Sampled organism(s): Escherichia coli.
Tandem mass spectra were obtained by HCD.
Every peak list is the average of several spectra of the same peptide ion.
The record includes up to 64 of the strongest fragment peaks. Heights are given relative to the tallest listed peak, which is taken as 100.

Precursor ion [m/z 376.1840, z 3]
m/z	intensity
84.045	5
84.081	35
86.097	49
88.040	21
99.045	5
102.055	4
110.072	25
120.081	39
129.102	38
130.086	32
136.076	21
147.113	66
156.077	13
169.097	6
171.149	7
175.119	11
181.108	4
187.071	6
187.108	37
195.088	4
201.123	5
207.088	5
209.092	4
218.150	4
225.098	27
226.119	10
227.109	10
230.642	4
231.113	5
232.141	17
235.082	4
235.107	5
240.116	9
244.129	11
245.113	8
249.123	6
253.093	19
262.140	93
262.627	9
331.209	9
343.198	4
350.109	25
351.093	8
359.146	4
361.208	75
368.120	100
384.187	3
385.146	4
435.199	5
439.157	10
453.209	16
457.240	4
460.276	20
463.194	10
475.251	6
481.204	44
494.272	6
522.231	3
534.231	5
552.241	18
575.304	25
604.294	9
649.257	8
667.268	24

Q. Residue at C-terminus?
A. Lysine, i.e. K.

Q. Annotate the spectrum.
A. 368.120 -> b3, 262.140 -> y2, 361.208 -> y3, 147.113 -> y1, 86.097 -> imm L/I, 481.204 -> b4, 129.102 -> y1-H2O, 84.081 -> imm K-NH3, 130.086 -> y1-NH3, 225.098 -> a2, 110.072 -> imm H, 575.304 -> y5, 350.109 -> b3-H2O, 667.268 -> b6, 88.040 -> a1, 460.276 -> y4, 253.093 -> b2, 552.241 -> b5, 453.209 -> a4, 244.129 -> y2-H2O, 463.194 -> b4-H2O, 351.093 -> b3-NH3, 245.113 -> y2-NH3, 649.257 -> b6-H2O, 187.071 -> int(AD), 534.231 -> b5-H2O, 230.642 -> y4 2+, 235.082 -> b2-H2O, 181.108 -> y3 2+, 343.198 -> y3-H2O

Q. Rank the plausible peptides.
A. N(deam)HDIADVVDK 99%

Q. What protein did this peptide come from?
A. Tryptophan biosynthesis protein TrpCF (trpC, P00909), residues 314 to 323.

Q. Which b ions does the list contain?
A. b2, b3, b4, b5 and b6.